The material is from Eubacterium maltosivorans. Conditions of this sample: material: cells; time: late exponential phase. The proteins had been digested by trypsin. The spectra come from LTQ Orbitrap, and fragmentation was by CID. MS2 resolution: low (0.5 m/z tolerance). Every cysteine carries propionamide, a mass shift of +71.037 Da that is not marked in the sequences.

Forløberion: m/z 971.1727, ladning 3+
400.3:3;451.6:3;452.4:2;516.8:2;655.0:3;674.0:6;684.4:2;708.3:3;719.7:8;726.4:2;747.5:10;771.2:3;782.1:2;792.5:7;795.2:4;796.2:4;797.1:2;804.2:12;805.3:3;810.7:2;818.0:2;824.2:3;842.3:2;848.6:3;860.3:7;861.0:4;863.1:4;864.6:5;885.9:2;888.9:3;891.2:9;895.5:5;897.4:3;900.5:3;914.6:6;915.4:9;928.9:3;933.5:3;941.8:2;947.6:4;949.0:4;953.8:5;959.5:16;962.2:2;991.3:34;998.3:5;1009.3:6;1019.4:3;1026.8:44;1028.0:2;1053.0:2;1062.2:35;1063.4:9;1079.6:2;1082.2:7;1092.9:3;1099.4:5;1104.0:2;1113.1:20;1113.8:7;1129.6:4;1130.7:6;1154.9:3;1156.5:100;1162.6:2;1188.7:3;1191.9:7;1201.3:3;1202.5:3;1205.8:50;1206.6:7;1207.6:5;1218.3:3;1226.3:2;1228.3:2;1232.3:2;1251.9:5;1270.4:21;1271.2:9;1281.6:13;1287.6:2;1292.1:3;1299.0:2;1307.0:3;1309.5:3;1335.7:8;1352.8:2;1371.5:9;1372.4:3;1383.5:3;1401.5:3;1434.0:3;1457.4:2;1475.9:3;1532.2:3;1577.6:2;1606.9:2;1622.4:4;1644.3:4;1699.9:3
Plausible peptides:
* GIAMEVSTAASCLIGGSNAVIVKHPESAK, probability 98%
Mods: only the fixed ones; Molecular formula: C124H211N35O41S2; Precursor mass error: +0.7 ppm; Bonds covered: 12 of 28; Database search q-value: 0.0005; Source protein: Acetyl-CoA synthase subunit delta (CPZ25_018690, A0A4P9CEB2); Location: 272-300; Order not fixed by the main ion series: G1-I2, S7-T8, C12-L13, G15-I21, V22-K29
Annotated peaks: 747.5 is y15++ | 804.2 is y16++ | 860.3 is b9+ | 891.2 is y26+++ | 895.5 is y8+ | 947.6 is y18++ | 991.3 is y19++ | 1026.8 is y20++ | 1062.2 is y21++ | 1156.5 is y23++ | 1205.8 is y24++ | 1270.4 is y25++ | 1335.7 is y26++ | 1371.5 is y27++ | 1606.9 is y16+